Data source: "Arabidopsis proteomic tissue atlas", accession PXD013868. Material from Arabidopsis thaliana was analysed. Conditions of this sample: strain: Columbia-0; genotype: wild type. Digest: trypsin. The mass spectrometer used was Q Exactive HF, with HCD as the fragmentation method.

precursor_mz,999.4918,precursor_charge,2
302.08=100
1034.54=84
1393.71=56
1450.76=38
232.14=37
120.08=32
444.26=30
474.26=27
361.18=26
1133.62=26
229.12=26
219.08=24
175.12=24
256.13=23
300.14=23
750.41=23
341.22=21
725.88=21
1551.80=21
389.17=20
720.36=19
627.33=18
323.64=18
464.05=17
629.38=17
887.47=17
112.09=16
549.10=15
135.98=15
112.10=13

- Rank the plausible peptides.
  #1 MSVETGPYVFHYIIEGR, probability 99%

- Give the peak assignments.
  {"120.08": "imm F", "175.12": "y1", "219.08": "b2", "229.12": "int(VE)", "232.14": "y2", "256.13": "int(TGP)", "300.14": "b3-H2O", "361.18": "y3", "474.26": "y4", "725.88": "y12 2+", "750.41": "y6", "887.47": "y7", "1034.54": "y8", "1133.62": "y9", "1393.71": "y11", "1450.76": "y12", "1551.80": "y13"}